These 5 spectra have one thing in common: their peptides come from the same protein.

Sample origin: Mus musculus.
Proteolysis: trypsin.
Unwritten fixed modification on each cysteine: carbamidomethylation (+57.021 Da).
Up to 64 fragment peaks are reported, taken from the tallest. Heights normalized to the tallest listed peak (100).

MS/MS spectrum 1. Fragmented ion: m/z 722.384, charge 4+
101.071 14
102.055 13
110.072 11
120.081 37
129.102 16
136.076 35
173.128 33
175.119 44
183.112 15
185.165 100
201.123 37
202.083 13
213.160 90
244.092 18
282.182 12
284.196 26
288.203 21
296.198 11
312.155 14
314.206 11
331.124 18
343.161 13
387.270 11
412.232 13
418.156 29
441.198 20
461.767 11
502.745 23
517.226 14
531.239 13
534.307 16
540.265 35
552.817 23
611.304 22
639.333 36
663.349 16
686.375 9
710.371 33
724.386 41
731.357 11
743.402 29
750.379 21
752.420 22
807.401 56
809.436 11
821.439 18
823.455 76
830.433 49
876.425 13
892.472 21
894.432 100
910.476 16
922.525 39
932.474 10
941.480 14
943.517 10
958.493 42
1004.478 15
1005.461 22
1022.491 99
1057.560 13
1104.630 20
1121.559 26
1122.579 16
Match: VIAPVDEVVISILSSNEVQSGSEM(+15.99)VLR
Match confidence: confident
Peak assignments: 101.071 = imm. Q, 102.055 = imm. E, 173.128 = int. IS-CO, 175.119 = y1, 183.112 = int. IS-H2O, 185.165 = a2, 201.123 = int. IS, 202.083 = int. SN, 213.160 = b2, 244.092 = int. NE, 282.182 = int. IAP, 284.196 = b3, 288.203 = y2, 296.198 = int. ISI-H2O, 312.155 = int. PVD, 314.206 = int. ISI, 331.124 = int. SNE, 343.161 = int. NEV, 387.270 = y3, 418.156 = int. SSNE, 441.198 = int. PVDE, 502.745 = y9-H2O(2+), 534.307 = y4, 540.265 = int. PVDEV, 639.333 = int. PVDEVV, 663.349 = y5, 724.386 = b7, 743.402 = y7-CH4SO, 750.379 = y6, 807.401 = y7, 823.455 = b8, 830.433 = y8-CH4SO, 876.425 = y8-H2O, 894.432 = y8, 922.525 = b9, 958.493 = y9-CH4SO, 1004.478 = y9-H2O, 1005.461 = y9-NH3, 1022.491 = y9, 1057.560 = y10-CH4SO, 1104.630 = b11-H2O, 1121.559 = y10

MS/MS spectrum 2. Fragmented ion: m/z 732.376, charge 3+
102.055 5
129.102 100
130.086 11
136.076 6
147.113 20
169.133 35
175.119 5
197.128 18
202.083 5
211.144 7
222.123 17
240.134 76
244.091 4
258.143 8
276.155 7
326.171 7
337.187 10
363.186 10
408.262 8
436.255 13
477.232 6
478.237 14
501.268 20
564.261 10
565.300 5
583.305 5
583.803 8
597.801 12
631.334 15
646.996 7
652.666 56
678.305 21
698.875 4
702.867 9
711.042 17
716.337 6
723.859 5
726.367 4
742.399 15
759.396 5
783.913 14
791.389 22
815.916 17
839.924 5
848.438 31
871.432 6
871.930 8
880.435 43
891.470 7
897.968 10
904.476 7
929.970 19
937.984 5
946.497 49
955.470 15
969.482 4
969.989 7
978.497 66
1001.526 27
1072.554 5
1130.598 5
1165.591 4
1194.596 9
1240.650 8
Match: (-17.03)-QKPVEM(+15.99)SRPAAPLLNSNSEK
Match confidence: confident
Peak assignments: 102.055 = imm. E, 129.102 = y1-H2O, 130.086 = y1-NH3, 147.113 = y1, 169.133 = int. PV-CO, 197.128 = int. PV, 202.083 = int. NS, 211.144 = int. PL, 222.123 = b2-H2O, 240.134 = b2, 258.143 = y2-H2O, 276.155 = y2, 326.171 = int. PVE, 337.187 = b3, 363.186 = y3, 408.262 = a4, 436.255 = b4, 477.232 = y4, 478.237 = b8(2+), 501.268 = y9(2+), 564.261 = y5, 565.300 = b5, 597.801 = b11(2+), 652.666 = y18(3+), 678.305 = y6, 698.875 = y13(2+), 702.867 = b13(2+), 711.042 = p-CH4SO(3+), 716.337 = int. PVEM(+15.99)SR, 726.367 = p-H2O(3+), 742.399 = y14(2+), 783.913 = y15-CH4SO(2+), 791.389 = y7, 815.916 = y15(2+), 848.438 = y16-CH4SO(2+), 871.432 = y16-H2O(2+), 871.930 = y16-NH3(2+), 880.435 = y16(2+), 891.470 = b8-CH4SO, 897.968 = y17-CH4SO(2+), 904.476 = y8, 929.970 = y17(2+), 946.497 = y18-CH4SO(2+), 955.470 = b8, 969.482 = y18-H2O(2+), 969.989 = y18-NH3(2+), 978.497 = y18(2+), 1001.526 = y9, 1072.554 = y10, 1130.598 = b11-CH4SO, 1194.596 = b11, 1240.650 = y12

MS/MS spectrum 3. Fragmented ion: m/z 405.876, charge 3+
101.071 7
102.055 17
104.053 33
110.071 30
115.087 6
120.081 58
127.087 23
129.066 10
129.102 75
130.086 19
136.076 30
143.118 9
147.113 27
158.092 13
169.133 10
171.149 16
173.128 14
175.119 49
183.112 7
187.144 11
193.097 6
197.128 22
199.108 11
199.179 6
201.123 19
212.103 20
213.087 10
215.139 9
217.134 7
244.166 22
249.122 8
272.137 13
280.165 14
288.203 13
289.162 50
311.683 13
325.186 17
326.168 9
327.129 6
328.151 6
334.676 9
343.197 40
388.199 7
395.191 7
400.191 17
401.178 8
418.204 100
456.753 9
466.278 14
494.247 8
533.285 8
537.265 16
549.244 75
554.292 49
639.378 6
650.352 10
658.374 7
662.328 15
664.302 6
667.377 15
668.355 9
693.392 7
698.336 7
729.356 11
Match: KVDPNLMENR
Match confidence: confident
Peak assignments: 102.055 = imm. E, 104.053 = imm. M, 158.092 = y1-NH3, 175.119 = y1, 212.103 = int. PN, 213.087 = int. DP, 272.137 = y2-NH3, 289.162 = y2, 325.186 = b3-H2O, 326.168 = b3-NH3, 327.129 = int. DPN, 343.197 = b3, 400.191 = y3-H2O, 401.178 = y3-NH3, 418.204 = y3, 537.265 = b5-NH3, 549.244 = y4, 554.292 = b5, 639.378 = a6, 650.352 = b6-NH3, 662.328 = y5, 667.377 = b6

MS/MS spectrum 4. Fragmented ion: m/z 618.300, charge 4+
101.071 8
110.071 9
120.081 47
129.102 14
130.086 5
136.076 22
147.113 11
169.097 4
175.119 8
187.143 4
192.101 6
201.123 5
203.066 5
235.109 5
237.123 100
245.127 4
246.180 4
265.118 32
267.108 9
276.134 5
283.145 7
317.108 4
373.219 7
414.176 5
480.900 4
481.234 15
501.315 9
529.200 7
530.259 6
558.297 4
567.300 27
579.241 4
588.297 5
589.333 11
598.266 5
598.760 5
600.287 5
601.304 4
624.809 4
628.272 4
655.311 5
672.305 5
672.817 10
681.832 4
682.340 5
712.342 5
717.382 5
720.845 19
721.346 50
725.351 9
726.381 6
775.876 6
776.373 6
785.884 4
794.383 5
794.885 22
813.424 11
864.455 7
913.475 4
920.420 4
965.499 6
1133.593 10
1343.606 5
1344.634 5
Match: SDFQTLEVTSNDPATFTDKPTR
Match confidence: confident
Peak assignments: 101.071 = imm. Q, 120.081 = imm. F, 175.119 = y1, 203.066 = b2, 317.108 = int. SND, 373.219 = y3, 501.315 = y4, 558.297 = y10-H2O(2+), 567.300 = y10(2+), 579.241 = b5, 624.809 = y11(2+), 681.832 = y12(2+), 682.340 = y12(2+) iso1, 717.382 = y6, 725.351 = y13(2+), 775.876 = y14(2+), 776.373 = y14(2+) iso1, 864.455 = y7, 920.420 = b8, 965.499 = y8, 1133.593 = y10, 1344.634 = y12-H2O

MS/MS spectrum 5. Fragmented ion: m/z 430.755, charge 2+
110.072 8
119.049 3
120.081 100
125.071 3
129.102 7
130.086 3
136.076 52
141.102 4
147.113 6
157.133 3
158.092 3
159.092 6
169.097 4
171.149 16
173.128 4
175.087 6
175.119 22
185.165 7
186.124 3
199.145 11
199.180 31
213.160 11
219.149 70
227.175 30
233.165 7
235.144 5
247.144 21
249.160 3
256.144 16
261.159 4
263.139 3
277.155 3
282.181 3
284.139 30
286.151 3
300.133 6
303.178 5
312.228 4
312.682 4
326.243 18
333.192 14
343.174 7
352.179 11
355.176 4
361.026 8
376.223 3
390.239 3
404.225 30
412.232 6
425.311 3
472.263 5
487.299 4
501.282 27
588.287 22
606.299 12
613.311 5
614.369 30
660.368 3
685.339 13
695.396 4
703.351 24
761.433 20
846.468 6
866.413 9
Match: VFLAPWK
Match confidence: confident
Peak assignments: 120.081 = imm. F, 129.102 = y1-H2O, 130.086 = y1-NH3, 147.113 = y1, 159.092 = imm. W, 219.149 = a2, 247.144 = b2, 282.181 = int. LAP, 333.192 = y2, 355.176 = int. APW, 412.232 = y3-H2O, 501.282 = y4, 614.369 = y5, 761.433 = y6

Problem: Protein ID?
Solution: Platelet endothelial cell adhesion molecule (Pecam1, Q08481).

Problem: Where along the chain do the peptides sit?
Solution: SDFQTLEVTSNDPATFTDKPTR (438-459), VIAPVDEVVISILSSNEVQSGSEMVLR (485-511), VFLAPWK (583-589), QKPVEMSRPAAPLLNSNSEK (621-640), KVDPNLMENR (707-716).

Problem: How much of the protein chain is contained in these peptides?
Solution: They cover 86 of 727 residues (12%).